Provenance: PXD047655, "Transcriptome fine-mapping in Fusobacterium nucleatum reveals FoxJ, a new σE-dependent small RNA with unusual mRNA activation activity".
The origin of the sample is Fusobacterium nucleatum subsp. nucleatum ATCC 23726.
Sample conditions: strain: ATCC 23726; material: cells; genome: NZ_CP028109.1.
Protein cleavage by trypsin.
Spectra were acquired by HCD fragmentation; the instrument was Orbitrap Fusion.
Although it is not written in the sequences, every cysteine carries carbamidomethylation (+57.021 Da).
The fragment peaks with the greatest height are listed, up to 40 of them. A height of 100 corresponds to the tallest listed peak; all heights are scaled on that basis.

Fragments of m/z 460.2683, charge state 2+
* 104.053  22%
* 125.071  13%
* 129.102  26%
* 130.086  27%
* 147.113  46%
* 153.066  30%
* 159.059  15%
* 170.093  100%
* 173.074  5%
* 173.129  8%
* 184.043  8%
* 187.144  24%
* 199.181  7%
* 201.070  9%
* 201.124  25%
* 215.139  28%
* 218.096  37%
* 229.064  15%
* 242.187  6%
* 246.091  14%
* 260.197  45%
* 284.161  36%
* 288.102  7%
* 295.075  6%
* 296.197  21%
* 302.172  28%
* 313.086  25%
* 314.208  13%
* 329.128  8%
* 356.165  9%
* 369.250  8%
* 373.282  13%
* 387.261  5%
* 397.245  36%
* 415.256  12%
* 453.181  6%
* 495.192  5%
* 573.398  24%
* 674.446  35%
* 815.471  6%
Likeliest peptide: NMTISLIK, firm
Mods: none
Molecular formula: C40H74N10O12S
Monoisotopic mass: 918.5208 Da
Error: +1.3 ppm
Share of listed intensity explained: 53%
Backbone bonds with an ion: 5 of 7
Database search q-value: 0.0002
Protein's organism: Fusobacterium nucleatum
Measured neutral mass: 918.522 Da
Stretches of unproven order: N1-M2, I4-S5
Ions assigned:
  104.053 immonium M
  129.102 y1-H2O
  130.086 y1-NH3
  147.113 y1
  218.096 a2
  229.064 b2-NH3
  242.187 y2-H2O
  246.091 b2
  260.197 y2
  284.161 int. TIS-H2O
  296.197 int. ISL-H2O
  302.172 int. TIS
  314.208 int. ISL
  329.128 b3-H2O
  373.282 y3
  415.256 int. TISL
  573.398 y5
  674.446 y6